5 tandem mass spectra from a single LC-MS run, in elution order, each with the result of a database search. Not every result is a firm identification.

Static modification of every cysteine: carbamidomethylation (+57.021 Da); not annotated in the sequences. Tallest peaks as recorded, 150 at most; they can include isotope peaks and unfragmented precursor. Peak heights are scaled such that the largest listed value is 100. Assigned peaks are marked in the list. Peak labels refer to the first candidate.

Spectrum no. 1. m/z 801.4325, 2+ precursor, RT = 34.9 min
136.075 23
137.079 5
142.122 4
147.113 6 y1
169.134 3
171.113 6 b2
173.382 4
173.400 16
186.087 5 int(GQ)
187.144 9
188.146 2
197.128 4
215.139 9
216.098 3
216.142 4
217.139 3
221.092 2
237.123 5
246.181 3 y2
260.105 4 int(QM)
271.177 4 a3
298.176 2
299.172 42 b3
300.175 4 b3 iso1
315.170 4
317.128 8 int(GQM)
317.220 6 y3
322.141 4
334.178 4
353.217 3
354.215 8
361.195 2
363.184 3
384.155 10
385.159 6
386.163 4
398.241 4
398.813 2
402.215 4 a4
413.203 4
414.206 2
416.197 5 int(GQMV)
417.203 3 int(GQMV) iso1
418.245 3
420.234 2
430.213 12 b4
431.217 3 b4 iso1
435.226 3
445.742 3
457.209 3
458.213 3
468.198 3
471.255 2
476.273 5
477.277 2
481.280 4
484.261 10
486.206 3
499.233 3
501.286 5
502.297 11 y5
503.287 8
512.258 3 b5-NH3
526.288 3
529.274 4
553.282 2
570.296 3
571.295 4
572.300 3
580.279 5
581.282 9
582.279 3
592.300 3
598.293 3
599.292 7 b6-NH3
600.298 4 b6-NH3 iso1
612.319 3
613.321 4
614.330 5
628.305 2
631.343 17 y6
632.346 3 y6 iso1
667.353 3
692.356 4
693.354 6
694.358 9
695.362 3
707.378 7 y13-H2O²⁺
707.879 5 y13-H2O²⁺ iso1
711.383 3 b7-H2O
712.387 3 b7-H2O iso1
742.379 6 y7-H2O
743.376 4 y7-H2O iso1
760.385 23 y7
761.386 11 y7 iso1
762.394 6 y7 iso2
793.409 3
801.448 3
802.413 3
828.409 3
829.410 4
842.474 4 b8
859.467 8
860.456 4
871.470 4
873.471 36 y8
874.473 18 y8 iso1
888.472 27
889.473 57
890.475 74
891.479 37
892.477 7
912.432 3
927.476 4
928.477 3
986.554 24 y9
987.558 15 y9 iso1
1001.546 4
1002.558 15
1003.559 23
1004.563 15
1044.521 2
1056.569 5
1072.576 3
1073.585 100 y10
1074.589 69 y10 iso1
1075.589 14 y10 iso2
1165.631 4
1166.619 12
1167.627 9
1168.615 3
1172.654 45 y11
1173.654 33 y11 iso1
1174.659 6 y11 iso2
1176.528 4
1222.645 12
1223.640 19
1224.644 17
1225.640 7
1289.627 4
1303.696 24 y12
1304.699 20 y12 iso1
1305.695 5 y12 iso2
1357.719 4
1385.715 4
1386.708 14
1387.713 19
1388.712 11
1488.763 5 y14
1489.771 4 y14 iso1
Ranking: {"LGQMVSLLEQ(deam)GQAVK": 0.75, "LGQMVSLLEQGQ(deam)AVK": 0.20}
The site of the modification is ambiguous.
Taxon: Ferrimicrobium acidiphilum

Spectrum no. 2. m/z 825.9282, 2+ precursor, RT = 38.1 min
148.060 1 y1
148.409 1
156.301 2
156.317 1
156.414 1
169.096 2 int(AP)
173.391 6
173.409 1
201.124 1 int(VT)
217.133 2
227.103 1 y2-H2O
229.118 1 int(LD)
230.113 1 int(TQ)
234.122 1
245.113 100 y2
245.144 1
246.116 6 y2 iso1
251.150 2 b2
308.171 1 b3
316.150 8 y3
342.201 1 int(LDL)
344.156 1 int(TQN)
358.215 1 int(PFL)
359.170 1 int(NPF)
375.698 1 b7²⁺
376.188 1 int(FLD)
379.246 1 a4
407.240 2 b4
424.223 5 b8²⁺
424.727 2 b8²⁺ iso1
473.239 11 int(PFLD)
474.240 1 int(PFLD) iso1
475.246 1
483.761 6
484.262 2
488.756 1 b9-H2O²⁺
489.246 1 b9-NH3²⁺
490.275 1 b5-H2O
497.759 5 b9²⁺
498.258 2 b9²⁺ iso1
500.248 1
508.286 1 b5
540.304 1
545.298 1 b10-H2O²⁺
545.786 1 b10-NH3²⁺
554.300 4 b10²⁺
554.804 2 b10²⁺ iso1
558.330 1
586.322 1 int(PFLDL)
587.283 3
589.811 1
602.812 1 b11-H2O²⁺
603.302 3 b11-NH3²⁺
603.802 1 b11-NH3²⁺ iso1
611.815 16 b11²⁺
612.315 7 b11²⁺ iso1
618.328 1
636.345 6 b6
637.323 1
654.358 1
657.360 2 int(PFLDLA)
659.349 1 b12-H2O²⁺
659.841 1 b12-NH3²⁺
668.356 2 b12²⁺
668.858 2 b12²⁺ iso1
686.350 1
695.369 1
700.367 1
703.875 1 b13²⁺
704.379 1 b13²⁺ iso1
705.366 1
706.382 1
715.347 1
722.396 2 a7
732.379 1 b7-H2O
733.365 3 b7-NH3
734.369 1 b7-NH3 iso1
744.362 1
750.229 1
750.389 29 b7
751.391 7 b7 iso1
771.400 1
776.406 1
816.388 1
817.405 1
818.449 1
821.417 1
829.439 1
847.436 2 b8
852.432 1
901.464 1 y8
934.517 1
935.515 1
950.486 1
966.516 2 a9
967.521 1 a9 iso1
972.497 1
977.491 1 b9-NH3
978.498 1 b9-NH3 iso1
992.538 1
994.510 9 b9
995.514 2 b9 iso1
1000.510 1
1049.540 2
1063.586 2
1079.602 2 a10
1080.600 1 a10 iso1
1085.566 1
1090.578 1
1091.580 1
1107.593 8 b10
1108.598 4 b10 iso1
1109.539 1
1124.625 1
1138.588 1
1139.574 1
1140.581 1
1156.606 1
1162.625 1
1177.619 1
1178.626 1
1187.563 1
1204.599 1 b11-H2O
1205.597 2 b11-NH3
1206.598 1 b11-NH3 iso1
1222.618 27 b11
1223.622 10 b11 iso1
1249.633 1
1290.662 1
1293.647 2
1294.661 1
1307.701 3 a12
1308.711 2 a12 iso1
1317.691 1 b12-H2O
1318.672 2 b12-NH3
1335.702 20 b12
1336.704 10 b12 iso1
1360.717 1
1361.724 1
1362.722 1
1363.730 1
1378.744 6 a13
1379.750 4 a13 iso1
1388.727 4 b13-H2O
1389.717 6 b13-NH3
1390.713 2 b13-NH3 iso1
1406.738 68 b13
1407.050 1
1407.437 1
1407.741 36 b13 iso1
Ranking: {"LHGVTQNPFLDLAPE": 0.99}
Taxon: Ferrimicrobium acidiphilum

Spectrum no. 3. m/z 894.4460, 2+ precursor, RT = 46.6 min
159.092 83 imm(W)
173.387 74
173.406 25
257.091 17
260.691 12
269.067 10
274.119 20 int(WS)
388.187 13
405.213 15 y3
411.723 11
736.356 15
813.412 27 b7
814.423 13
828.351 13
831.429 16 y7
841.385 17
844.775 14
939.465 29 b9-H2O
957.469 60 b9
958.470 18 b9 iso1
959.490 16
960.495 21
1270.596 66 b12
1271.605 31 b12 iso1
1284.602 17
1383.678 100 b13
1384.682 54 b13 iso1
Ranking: {"VPPENLYGSPSEIWSL": 0.85}
Taxon: Ferrimicrobium acidiphilum

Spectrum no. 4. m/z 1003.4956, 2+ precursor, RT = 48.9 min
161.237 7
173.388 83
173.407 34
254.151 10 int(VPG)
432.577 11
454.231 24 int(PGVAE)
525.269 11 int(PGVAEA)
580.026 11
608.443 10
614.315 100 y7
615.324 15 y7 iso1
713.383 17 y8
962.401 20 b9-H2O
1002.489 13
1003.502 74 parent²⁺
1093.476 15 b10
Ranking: {"LSTMEMESALLSVPGVAEAA": 0.60}

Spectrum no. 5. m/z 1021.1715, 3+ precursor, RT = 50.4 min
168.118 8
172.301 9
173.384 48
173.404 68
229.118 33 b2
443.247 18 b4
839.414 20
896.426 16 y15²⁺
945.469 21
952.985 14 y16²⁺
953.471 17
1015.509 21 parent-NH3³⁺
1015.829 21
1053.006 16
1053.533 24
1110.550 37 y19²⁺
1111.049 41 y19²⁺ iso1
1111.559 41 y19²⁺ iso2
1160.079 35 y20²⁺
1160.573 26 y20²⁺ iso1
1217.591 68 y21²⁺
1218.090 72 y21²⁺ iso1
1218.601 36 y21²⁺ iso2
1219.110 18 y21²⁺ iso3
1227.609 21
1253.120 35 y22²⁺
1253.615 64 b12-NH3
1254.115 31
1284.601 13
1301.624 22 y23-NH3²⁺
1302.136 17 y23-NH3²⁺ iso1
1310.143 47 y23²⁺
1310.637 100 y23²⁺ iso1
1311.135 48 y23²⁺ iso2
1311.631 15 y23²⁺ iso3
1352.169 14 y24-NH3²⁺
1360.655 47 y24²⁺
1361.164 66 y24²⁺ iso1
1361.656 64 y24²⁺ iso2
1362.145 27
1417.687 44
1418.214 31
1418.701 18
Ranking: {"VELTNADVDTVIDSIREQ(deam)MATLNEVER": 0.45, "VELTNADVDTVIDSIREQMATLN(deam)EVER": 0.30}
The site of the modification is ambiguous.

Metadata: Species: Ferrimicrobium acidiphilum DSM 19497. Digestion of the proteins employed trypsin. MS/MS on Orbitrap Fusion, fragmentation by HCD.